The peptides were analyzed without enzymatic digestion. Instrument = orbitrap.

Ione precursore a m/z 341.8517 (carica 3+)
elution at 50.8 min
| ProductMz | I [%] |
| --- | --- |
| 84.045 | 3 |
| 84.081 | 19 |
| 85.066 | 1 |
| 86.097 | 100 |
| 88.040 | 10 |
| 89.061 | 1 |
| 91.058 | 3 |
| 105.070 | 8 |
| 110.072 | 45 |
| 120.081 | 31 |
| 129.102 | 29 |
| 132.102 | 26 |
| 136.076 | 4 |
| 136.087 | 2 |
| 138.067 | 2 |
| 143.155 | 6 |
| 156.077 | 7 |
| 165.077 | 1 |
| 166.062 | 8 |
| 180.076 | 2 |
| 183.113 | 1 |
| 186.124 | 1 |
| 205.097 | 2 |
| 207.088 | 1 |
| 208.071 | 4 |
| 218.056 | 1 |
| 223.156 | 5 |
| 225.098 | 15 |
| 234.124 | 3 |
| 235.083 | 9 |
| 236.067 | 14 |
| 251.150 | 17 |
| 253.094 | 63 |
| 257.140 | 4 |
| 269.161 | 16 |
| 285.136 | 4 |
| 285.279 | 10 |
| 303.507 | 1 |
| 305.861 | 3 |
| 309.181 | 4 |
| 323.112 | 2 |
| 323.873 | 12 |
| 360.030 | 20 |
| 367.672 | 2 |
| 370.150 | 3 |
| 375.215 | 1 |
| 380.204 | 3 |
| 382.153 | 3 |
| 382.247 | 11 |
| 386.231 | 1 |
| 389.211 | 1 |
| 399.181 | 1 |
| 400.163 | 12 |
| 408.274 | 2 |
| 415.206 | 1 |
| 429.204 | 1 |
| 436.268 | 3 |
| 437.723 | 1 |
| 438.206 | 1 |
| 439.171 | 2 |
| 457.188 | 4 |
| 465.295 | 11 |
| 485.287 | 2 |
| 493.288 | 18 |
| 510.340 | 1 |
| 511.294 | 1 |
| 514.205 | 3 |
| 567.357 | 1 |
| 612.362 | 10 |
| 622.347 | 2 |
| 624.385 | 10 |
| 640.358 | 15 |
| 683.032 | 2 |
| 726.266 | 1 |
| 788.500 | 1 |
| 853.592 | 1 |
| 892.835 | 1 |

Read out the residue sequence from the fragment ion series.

Precursor at m/z 341.8517 and 3+, hence neutral mass 1022.533 Da.

y series from the C-terminal end, starting value H2O + H+ (19.018):
y1 132.102: +113.084 = L/I
y2 269.161: +137.059 = H
y3 382.247: +113.086 = L/I
y4 510.340: +128.093 = K
y5 567.357: +57.017 = G
y6 624.385: +57.028 = G
Gap between the last y ion and the whole peptide (MH+): 399.16 = unidentified residues

b ladder as read from the N-terminus, with a proton (1.007) as the base:
b2 253.094: +252.087 = possibly D + H
b3 400.163: +147.069 = F
b4 457.188: +57.025 = G
b5 514.205: +57.017 = G

So far the sequence reads {252.087}FGGKLHL, with masses in place of the unread parts. Each L may be isoleucine.

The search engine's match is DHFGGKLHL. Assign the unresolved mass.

252.087 Da is DH, whose residues add up to 252.086.
The whole peptide comes to 1022.530 Da, against 1022.533 measured.

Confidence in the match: 0.99
Annotation: imm. L/I = 86.097 | b2 = 253.094 | imm. H = 110.072 | imm. F = 120.081 | y1 = 132.102 | imm. K-NH3 = 84.081 | y2-H2O = 251.150 | y2 = 269.161 | a2 = 225.098 | b3 = 400.163 | y3 = 382.247 | y6 = 624.385 | a1 = 88.040 | b2-H2O = 235.083 | int. HF-CO = 257.140 | b4 = 457.188 | int. HF = 285.136 | b3-H2O = 382.153 | b5 = 514.205 | int. GKLH = 436.268 | int. FG = 205.097 | b4-H2O = 439.171 | y7 2+ = 386.231 | int. GK = 186.124 | y5 = 567.357 | b8-H2O 2+ = 437.723 | y4 = 510.340 | int. HFGG = 399.181 | y8 3+ = 303.507